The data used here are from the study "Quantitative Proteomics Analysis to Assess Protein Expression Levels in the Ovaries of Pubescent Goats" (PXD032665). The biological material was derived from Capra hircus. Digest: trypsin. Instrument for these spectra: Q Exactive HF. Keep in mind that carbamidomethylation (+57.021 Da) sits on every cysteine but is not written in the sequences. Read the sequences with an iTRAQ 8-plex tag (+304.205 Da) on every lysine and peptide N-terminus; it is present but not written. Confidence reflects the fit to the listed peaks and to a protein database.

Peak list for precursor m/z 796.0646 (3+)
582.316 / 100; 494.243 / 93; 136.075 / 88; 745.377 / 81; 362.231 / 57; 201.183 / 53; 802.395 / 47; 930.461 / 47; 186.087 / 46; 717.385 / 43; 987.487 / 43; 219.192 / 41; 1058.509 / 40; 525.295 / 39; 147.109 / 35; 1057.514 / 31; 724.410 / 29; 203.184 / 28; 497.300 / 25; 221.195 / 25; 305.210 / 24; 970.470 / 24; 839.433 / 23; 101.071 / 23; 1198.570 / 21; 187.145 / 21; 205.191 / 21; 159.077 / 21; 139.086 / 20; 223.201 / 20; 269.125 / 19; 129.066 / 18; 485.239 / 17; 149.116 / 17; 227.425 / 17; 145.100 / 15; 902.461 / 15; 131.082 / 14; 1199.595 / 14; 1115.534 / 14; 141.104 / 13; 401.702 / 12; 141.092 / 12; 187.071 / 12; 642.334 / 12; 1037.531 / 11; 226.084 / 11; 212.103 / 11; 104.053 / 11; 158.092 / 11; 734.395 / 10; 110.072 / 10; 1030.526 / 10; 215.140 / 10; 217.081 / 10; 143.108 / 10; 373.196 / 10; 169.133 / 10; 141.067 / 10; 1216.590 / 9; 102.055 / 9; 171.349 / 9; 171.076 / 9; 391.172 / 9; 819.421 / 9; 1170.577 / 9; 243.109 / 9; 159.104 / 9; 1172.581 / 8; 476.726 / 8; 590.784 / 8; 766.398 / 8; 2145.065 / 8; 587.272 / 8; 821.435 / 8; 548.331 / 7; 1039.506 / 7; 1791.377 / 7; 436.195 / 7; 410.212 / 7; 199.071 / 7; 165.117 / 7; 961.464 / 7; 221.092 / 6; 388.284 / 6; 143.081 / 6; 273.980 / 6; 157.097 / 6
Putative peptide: GYGYGQGAGTLSMDKGES
Estimated confidence: 0.99
Modifications: only the fixed ones; Chemical formula: C88[13C]14H160N26[15N]2O35S; Calculated mass: 2385.1732 Da; Share of listed intensity explained: 59%; Bond coverage: 14 of 17; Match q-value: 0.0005; From protein: Cysteine and glycine-rich protein 1 (CSRP1, A0A8C2R4C2); Measured neutral mass: 2385.172 Da; Termini: one end was not made by the enzyme; Order taken from the database: K15-S18
Fragment assignments: 724.410 [y4+], 839.433 [y5+], 970.470 [y6+], 1057.514 [y7+], 1170.577 [y8+], 362.231 [b1+], 525.295 [b2+], 582.316 [b3+], 745.377 [b4+], 802.395 [b5+], 930.461 [b6+], 987.487 [b7+], 1058.509 [b8+], 1115.534 [b9+], 1216.590 [b10+], 217.081 [y2-H2O+], 821.435 [y5-H2O+], 1039.506 [y7-H2O+], 1198.570 [b10-H2O+], 497.300 [a2+], 717.385 [a4+], 902.461 [a6+], 1030.526 [a8+], 129.066 [internal GA], 131.082 [internal GT-CO], 141.067 [internal GT-H2O], 158.092 [internal GQ-CO], 159.077 [internal GT], 186.087 [internal GQ], 187.071 [internal GE], 215.140 [internal TL], 221.092 [internal YG], 243.109 [internal GQG], 548.331 [internal DK], 734.395 [internal DKGE], 766.398 [internal SMDK], 101.071 [immonium Q], 102.055 [immonium E], 104.053 [immonium M], 136.075 [immonium Y], 305.210 [intact tag]